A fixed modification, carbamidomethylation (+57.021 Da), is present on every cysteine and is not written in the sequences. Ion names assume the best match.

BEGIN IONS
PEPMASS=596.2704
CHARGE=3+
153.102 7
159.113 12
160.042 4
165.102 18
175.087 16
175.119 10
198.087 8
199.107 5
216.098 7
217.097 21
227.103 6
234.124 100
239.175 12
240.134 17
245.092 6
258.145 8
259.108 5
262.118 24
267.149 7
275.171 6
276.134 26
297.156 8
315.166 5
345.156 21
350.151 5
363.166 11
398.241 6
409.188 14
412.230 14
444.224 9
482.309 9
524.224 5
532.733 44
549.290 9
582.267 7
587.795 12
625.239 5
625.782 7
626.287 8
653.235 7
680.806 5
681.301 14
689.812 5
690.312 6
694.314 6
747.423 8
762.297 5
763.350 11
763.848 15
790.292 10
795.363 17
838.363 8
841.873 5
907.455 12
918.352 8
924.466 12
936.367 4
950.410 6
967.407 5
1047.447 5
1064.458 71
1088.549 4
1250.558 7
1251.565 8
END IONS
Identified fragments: 275.171 (y2 +QK), 412.230 (y3 +H), 549.290 (y4 +H), 838.363 (y6 +CE), 967.407 (y7 +E), 1064.458 (y8 +P), 532.733 (y8^2), 582.267 (y9^2 +V), 1250.558 (y10 +S), 625.782 (y10^2), 689.812 (y11^2 +Q), 763.350 (y12^2 +F), 262.118 (b2 +NF), 409.188 (b3 +F), 258.145 (y2-NH3), 524.224 (y8-NH3^2), 680.806 (y11-H2O^2), 681.301 (y11-NH3^2), 245.092 (b2-NH3), 234.124 (a2), 198.087 (QS-H2O internal), 199.107 (PE-CO internal), 216.098 (QS internal), 227.103 (PE internal), 276.134 (FQ internal), 297.156 (QSV-H2O internal), 315.166 (QSV internal), 345.156 (FQS-H2O internal), 363.166 (FQS internal), 653.235 (PECEH internal), 790.292 (PECEHH internal), 626.287 (y10^2+i), 690.312 (y11^2+i), 763.848 (y12^2+i), 1251.565 (y10+i)
Sequences that fit:
1. NFFQSVPECEHHQK, probability 0.99
Elemental formula: C78H111N23O24S
Theoretical neutral mass: 1785.7893 Da
Precursor mass error: +0.0 ppm
Explained intensity: 66%
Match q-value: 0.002
Source protein: Serine-protein kinase ATM (ATM, Q13315)
Protein's organism: Homo sapiens
Observed mass: 1785.789 Da

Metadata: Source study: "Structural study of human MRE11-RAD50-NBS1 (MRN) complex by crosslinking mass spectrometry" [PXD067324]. In terms of species, the sample is from Homo sapiens. Crosslinking mass spectrometry of purified recombinant human MRE11-RAD50-NBS1 (MRN) complex bound to DNA in the presence of ATM, to support cryo-EM structural models of DNA end sensing. One crosslinked gel sample was injected twice with two stepped collision energy settings. The sample: material: purified recombinant MRN complex with ATM and DNA; strain: Expi293F (expression host); treatment: BS3 crosslinking with 80 bp dsDNA, ATP and ATM; extract: in-gel trypsin digest. The digestion used trypsin. The instrument was Orbitrap Exploris 480. Processing: isotope clusters collapsed and converted to charge 1; other peaks left as measured.